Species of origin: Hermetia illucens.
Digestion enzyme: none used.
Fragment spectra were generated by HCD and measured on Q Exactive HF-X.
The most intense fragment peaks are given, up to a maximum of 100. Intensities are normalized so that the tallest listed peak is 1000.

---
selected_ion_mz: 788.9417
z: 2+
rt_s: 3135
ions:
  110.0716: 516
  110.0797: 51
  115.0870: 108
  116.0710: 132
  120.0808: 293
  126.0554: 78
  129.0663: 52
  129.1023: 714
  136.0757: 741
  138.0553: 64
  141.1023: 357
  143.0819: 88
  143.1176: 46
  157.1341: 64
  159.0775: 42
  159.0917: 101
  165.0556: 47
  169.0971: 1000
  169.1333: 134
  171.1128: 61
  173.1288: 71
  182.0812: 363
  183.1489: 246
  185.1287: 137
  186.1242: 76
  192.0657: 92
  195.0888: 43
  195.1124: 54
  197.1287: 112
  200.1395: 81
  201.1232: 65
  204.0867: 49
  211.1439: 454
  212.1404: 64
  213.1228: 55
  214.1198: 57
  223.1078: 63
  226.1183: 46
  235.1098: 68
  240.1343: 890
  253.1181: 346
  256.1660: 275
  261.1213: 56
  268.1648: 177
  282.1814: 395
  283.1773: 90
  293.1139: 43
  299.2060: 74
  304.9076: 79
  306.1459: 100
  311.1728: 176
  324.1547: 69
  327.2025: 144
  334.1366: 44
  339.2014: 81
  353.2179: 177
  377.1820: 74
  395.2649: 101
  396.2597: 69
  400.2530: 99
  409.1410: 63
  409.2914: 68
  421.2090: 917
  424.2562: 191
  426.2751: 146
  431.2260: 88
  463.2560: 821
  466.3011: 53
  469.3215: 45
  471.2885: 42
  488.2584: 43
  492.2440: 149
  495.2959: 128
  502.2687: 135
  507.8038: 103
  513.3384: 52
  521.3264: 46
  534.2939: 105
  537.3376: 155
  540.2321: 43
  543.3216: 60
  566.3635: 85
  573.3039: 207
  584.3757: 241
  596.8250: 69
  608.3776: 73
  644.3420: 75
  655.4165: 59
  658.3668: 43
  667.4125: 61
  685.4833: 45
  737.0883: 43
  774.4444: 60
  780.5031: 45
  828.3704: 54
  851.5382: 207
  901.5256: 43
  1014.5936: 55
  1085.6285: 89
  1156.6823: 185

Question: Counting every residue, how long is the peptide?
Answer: It has 16 residues.

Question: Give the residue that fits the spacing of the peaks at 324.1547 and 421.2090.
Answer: The separation is 97.0543, consistent with proline (P) at residue mass 97.0528.

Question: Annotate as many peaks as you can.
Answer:
182.0812,y1
253.1181,y2
324.1547,y3
421.2090,y4
492.2440,y5
185.1287,b2
513.3384,b5
584.3757,b6
780.5031,b8
851.5382,b9
426.2751,b9 2+
1014.5936,b10
507.8038,b10 2+
1085.6285,b11
543.3216,b11 2+
1156.6823,b12
235.1098,y2-H2O
306.1459,y3-H2O
396.2597,b4-H2O
566.3635,b6-H2O
157.1341,a2
240.1343,internal-AAP
268.1648,internal-VAP
311.1728,internal-AAPA
339.2014,internal-APVA
377.1820,internal-AYAA
400.2530,internal-AKTV
431.2260,internal-PVAY
502.2687,internal-PVAYA
573.3039,internal-PVAYAA
136.0757,Y immonium

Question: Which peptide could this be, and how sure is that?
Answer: LAKTVAPVAYAAPAAY - 99%

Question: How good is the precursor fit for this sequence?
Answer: The error is +1.8 ppm relative to the theoretical m/z of 788.9403.

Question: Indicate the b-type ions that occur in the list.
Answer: b2, b5, b6, b8, b9, b10, b11 and b12.